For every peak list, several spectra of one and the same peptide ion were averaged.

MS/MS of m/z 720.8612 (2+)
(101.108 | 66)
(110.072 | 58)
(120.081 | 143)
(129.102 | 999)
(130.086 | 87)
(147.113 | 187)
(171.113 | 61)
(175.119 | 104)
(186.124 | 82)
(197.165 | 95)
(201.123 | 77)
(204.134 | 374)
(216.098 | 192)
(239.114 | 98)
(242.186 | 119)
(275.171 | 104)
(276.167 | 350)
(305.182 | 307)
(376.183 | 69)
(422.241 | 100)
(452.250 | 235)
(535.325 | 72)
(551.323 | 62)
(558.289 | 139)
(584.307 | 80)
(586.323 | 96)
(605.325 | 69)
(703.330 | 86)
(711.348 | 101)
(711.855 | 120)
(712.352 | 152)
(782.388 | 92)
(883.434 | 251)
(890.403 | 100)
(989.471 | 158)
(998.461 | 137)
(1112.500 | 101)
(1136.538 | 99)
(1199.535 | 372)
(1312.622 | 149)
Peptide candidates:
1) KLSNN[Deamidated]TAC[Carbamidomethyl]VFTGK | 0.95
PTMs: deamidation on N5 and carbamidomethylation on C8; Calculated monoisotopic mass: 1439.7079 Da; Matched intensity: 74%; Protein match: NADP-specific glutamate dehydrogenase (gdhA, P00370); Protein positions: 185-197; Organism: Escherichia coli; Order taken from the database: none
Ions assigned: 101.108 (a1), 120.081 (Imm-F), 129.102 (y1-H2O), 130.086 (y1-NH3), 147.113 (y1), 186.124 (y2-H2O), 201.123 (internal-LS), 204.134 (y2), 242.186 (b2), 305.182 (y3), 452.250 (y4), 551.323 (y5), 558.289 (b5), 711.348 (y6), 711.855 (precursor-H2O++), 712.352 (precursor-NH3++), 782.388 (y7), 883.434 (y8), 890.403 (b8), 989.471 (b9), 998.461 (y9), 1112.500 (y10), 1136.538 (b10), 1199.535 (y11), 1312.622 (y12)

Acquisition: Species: Escherichia coli. For these spectra the fragmentation method was HCD.